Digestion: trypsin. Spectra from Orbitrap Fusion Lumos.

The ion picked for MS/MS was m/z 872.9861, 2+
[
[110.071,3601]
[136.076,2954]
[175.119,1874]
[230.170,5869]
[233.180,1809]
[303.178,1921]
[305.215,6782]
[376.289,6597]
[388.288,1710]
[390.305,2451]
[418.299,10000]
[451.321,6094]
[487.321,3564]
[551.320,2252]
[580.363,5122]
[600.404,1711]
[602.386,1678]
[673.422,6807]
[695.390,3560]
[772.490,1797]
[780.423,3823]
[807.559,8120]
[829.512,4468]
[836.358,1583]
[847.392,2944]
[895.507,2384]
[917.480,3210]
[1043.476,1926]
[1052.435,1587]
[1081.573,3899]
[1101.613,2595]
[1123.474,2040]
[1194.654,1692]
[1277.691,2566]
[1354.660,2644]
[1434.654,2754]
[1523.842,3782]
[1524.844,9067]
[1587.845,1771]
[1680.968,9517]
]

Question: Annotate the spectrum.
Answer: 451.321 y1 +K(tmtpro), 580.363 y2 +E, 695.390 y3 +D, 895.507 y5 +SI, 1081.573 y7 +GE, 1194.654 y8 +I, 551.320 b2 +(tmtpro)-VM(ox), 1277.691 y9-CH4SO, 487.321 b2-CH4SO, 600.404 b3-CH4SO, 1101.613 b8-CH4SO, 376.289 a1, 305.215 cleaved tag

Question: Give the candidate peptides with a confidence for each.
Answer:
- (tmtpro)-VM(ox)IGESIDEK(tmtpro) [firm]

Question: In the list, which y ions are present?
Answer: y1, y2, y3, y5, y7 and y8.